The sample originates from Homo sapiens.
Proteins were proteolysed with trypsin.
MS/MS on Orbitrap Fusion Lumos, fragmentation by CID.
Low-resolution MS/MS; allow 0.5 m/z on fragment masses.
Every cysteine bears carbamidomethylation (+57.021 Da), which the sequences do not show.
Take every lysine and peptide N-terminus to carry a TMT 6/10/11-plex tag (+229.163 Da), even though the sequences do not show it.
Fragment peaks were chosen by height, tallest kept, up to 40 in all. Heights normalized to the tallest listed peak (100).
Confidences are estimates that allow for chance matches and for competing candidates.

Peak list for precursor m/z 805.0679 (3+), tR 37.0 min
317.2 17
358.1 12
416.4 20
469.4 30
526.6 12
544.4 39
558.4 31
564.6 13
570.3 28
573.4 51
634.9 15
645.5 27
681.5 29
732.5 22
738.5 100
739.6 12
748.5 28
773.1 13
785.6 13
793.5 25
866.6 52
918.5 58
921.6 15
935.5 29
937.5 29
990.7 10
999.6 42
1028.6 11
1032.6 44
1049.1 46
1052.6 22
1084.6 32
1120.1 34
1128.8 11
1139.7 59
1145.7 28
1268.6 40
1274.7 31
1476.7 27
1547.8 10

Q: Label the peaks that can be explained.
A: 317.2 [y3], 416.4 [y4], 469.4 [y9^2], 526.6 [y10^2], 544.4 [y5], 558.4 [b3], 570.3 [y11^2], 573.4 [b9^2], 634.9 [y12^2], 645.5 [b4], 681.5 [y6 or b11^2], 732.5 [b5], 738.5 [y7], 739.6 [y7 13C], 748.5 [y14^2], 785.6 [b6-H2O], 866.6 [y8], 918.5 [b7], 935.5 [b16^2], 937.5 [y9], 990.7 [b17-H2O^2], 999.6 [b17^2], 1028.6 [y20^2], 1032.6 [b8], 1049.1 [b18^2], 1052.6 [y10], 1084.6 [b19^2], 1120.1 [b20^2], 1139.7 [y11], 1145.7 [b9], 1268.6 [y12], 1274.7 [b10], 1476.7 [b12], 1547.8 [b13]

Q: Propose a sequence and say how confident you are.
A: QSLSSADNLESDAQGHQVAAR
Probability: 99%
Alternatives: none in contention

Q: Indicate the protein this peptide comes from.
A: Brefeldin A-inhibited guanine nucleotide-exchange protein 2 (ARFGEF2, Q9Y6D5), residues 345 to 365.

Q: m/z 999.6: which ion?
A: The peak at m/z 999.6 comes from b17^2, that is, the first 17 residues (QSLSSADNLESDAQGHQ), charge 2+.

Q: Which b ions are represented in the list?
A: b3, b4, b5, b7, b8, b9, b10, b12, b13, b16, b17, b18, b19 and b20.

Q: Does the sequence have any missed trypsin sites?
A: Count: 0.